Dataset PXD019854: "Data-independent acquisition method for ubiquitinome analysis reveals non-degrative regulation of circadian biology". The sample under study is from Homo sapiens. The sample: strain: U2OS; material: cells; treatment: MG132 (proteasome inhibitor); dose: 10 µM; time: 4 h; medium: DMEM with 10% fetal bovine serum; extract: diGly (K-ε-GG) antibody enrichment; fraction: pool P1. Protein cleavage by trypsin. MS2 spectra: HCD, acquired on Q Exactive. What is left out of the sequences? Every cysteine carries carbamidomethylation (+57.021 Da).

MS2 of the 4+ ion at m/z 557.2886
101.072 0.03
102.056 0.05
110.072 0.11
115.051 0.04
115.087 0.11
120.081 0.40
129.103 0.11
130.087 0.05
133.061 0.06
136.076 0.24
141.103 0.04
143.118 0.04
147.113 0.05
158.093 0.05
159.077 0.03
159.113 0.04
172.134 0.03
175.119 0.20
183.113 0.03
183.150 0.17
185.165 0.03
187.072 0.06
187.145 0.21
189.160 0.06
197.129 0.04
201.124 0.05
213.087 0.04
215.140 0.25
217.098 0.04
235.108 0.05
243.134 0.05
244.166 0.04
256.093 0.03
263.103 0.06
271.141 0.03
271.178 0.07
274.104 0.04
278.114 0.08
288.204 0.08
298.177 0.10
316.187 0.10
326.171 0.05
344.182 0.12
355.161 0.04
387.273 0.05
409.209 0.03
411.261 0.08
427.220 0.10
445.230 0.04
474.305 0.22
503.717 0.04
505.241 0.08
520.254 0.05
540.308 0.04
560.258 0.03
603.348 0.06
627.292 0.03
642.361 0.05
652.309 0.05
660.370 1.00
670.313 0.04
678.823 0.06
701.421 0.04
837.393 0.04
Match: FDK[+114.0429]FNAK[+114.0429]YNPIGESVLR
Est. probability: 90%
PTMs: a diglycine remnant of ubiquitin on K3 and a diglycine remnant of ubiquitin on K7
Precursor mass error: +1.1 ppm
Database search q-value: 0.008
Protein's organism: Homo sapiens
Order not shown by the fragments: F1-D2, N5-A6, K7-N9, P10-I11
Annotated peaks: 660.37 y6; 120.08 F immonium; 136.08 Y immonium; 474.31 y4; 175.12 y1; 278.11 internal YN; 505.24 b3; 288.20 y2; 271.18 y2-NH3; 678.82 b9++; 603.35 y5; 187.07 internal GE; 263.10 b2; 235.11 a2; 158.09 y1-NH3; 642.36 y6-H2O; 102.06 E immonium; 520.25 internal K[+114.0429]YN; 387.27 y3; 652.31 b4; 670.31 b9-NH3++; 274.10 internal GES; 837.39 b6; 159.08 internal GE-CO; 256.09 internal GES-H2O